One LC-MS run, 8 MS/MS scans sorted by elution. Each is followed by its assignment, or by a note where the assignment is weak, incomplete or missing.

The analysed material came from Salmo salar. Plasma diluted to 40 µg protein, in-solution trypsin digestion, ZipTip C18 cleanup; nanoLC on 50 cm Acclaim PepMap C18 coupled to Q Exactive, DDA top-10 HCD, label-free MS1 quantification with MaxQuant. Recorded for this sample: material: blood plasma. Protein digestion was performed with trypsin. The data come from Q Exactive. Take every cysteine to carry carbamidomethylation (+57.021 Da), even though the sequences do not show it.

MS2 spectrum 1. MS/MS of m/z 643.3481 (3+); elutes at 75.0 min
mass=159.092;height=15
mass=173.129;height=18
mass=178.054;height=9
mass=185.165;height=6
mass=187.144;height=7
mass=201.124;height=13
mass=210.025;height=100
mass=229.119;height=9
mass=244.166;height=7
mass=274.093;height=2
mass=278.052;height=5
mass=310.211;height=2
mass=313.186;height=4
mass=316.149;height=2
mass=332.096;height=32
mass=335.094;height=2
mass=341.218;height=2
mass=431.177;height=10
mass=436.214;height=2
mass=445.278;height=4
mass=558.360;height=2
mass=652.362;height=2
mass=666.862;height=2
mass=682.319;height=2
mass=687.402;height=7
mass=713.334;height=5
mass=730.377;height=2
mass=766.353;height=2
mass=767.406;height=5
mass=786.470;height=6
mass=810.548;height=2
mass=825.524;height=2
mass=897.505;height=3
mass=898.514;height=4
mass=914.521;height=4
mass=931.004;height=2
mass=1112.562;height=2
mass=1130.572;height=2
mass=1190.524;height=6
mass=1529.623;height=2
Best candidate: NNNKNQWLQVELAQVK at M+2, probability 0.90
Peak identities:
159.092: imm W
687.402: y6
786.470: y7
713.334: b6
445.278: y4
898.514: y8-NH3 isotope
914.521: y8
897.505: y8-NH3
558.360: y5

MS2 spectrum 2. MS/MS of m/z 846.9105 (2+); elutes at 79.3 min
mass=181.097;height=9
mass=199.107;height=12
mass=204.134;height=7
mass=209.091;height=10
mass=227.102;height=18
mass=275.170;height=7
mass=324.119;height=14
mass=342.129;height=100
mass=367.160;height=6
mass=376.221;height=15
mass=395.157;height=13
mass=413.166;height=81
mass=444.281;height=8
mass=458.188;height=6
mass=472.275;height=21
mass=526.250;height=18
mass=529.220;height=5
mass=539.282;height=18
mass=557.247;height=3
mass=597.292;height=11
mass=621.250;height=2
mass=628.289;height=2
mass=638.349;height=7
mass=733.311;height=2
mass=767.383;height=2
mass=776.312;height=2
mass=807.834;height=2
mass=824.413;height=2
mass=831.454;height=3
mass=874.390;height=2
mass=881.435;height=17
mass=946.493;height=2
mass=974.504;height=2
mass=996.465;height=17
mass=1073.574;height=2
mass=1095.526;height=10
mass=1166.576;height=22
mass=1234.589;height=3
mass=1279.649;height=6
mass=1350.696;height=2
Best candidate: unidentified

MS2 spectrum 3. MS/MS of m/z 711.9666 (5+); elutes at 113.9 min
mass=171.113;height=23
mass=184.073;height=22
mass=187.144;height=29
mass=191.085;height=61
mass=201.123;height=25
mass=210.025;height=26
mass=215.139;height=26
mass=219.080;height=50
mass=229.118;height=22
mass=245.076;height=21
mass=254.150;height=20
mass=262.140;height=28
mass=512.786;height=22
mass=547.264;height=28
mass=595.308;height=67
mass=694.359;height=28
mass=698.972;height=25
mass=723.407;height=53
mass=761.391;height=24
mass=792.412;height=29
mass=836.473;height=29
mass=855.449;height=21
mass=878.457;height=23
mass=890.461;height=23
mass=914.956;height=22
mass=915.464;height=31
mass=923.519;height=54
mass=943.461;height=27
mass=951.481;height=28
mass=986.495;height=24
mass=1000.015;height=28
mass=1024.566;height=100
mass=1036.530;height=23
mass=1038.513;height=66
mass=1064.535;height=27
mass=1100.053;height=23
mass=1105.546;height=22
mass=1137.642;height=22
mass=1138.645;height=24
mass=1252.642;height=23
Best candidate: M(+15.99)AGLGLYGHYVRPHVGTYLDEAITSIKGYLDK at M+2, probability 0.85
Peak identities:
1024.566: y9
595.308: y5
191.085: a2
923.519: y8
723.407: y6
219.080: b2
187.144: int. IT-CO
262.140: y2
215.139: int. IT
201.123: int. SI
1138.645: y10 isotope
171.113: int. GL
1100.053: b20-H2O++
512.786: y9++
229.118: int. LD
1137.642: y10
245.076: int. DE

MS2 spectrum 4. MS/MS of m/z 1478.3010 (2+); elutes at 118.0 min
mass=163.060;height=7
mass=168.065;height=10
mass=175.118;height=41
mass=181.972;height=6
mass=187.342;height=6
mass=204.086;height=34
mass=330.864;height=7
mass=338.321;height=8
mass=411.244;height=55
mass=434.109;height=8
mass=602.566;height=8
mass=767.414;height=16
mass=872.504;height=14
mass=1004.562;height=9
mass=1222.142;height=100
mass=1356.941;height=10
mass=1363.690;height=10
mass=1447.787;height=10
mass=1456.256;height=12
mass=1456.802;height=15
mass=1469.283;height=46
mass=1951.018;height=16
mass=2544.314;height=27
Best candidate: VIALDTSFRPVNQLYNIIELQDVHR at M+2, probability 0.45; or VIALDTSFRPVN(+0.98)QLYNIIELQDVHR at M+1, probability 0.05
The 1 Da shift has two readings: isotope or deamidation.
Peak identities for the leading candidate:
411.244: y3
175.118: y1
767.414: y6
1951.018: y16

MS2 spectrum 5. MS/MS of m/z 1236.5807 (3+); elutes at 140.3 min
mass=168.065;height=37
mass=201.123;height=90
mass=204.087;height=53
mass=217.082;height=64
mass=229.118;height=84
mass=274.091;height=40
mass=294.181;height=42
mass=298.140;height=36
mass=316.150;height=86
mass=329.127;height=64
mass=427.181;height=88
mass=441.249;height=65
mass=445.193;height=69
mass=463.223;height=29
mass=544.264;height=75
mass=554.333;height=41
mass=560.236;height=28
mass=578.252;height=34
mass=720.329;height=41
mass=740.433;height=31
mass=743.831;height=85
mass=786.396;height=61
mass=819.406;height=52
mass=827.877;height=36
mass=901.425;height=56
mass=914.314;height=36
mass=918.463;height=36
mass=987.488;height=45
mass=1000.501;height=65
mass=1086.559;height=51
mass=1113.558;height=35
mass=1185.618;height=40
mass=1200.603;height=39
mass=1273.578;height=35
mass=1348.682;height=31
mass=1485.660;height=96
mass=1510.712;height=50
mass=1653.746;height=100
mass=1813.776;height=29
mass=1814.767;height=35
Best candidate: MKQTVEAM(+15.99)QTILDDLTMDDYFSIVDFNHNVR at M+2, probability 0.30; or M(+15.99)KQTVEAMQTILDDLTMDDYFSIVDFNHNVR at M+2, probability 0.15; or MKQTVEAMQTILDDLTM(+15.99)DDYFSIVDFNHNVR at M+2, probability 0.15
The fragments leave the site open.
Peak identities for the leading candidate:
1000.501: y8
786.396: y6
901.425: y7
1510.712: y12
1200.603: y10
1113.558: y9

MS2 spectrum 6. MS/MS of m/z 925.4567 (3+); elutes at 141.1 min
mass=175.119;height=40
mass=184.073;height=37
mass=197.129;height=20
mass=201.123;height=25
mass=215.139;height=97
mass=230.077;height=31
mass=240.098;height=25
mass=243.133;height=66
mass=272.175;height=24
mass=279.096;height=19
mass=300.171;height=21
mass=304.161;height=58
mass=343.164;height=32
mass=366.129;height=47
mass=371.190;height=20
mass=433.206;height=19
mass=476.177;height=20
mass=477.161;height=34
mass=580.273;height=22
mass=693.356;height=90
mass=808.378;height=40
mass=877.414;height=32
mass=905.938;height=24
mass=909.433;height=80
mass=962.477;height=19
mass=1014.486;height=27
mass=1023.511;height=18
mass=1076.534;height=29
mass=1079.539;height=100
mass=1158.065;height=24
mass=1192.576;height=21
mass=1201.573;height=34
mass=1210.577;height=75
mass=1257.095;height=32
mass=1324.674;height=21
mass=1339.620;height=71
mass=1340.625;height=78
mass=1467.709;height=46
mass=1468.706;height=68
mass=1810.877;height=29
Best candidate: LEQSYDLIDN(+0.98)LKEMGLTDLFEER at M+2, probability 0.90
Peak identities:
1079.539: y9
215.139: a2
693.356: y5
909.433: y7
1340.625: y11 isotope
1210.577: y10
1339.620: y11
1468.706: y12 isotope
243.133: b2
304.161: y2
366.129: int. SYD
1467.709: y12
175.119: y1
808.378: y6
1201.573: y20++
1257.095: y21-NH3++
1810.877: y15
1076.534: y18++
1158.065: y19++
905.938: y15++
580.273: y4
1192.576: y10-H2O
371.190: b3
962.477: b8
433.206: y3
279.096: int. YD

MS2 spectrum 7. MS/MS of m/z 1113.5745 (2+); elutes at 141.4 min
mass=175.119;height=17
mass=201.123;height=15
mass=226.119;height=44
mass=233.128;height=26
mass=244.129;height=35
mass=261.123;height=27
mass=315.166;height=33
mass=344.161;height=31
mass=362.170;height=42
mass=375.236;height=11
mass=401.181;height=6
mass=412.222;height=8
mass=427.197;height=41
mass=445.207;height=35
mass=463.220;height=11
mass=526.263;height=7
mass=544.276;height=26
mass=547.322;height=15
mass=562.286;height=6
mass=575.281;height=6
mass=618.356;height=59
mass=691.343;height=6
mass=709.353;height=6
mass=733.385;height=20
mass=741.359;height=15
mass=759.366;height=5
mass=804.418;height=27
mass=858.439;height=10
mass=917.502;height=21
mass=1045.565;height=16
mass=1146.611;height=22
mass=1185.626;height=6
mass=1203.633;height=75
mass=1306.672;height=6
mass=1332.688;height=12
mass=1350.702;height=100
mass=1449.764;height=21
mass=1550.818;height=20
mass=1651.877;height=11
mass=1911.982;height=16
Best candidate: (+43.01)-SLAPYTTVFGTQLADATATVR, probability 0.90
Peak identities:
1350.702: y13
1203.633: y12
618.356: y6
226.119: b2-H2O
362.170: int. PYT
244.129: b2
315.166: b3
344.161: int. PYT-H2O
804.418: y8
261.123: int. PY
233.128: int. PY-CO
1146.611: y11
917.502: y9
1449.764: y14
733.385: y7
1550.818: y15
175.119: y1
1911.982: y18
1045.565: y10
201.123: int. TV
547.322: y5
1332.688: y13-H2O
463.220: int. PYTT
375.236: y3
1651.877: y16
858.439: b8-H2O
412.222: b4
709.353: int. PYTTVF
562.286: int. PYTTV
575.281: b5
1185.626: y12-H2O
759.366: b7-H2O

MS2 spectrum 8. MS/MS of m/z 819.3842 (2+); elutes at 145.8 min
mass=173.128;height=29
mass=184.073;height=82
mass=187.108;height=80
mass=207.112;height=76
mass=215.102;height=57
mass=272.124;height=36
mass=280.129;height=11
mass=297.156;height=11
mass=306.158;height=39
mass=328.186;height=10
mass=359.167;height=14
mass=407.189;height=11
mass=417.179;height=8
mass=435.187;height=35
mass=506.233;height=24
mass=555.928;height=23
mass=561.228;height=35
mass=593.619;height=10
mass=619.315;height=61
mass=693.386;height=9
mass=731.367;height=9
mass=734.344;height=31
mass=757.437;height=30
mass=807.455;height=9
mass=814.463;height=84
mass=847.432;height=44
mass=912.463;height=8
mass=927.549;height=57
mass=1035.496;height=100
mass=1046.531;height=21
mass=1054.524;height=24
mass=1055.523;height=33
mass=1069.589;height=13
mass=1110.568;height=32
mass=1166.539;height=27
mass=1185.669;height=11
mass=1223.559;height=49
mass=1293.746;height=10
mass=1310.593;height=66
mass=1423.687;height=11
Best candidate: DVLSGMGMLDIFSN(-17.03)R, probability 0.70
Peak identities:
1035.496: y9
187.108: a2
1310.593: y12
619.315: y5
215.102: b2
1223.559: y11
847.432: y7
734.344: y6
1166.539: y10
506.233: y4
359.167: y3
1423.687: y13
328.186: b3
417.179: int. GMLD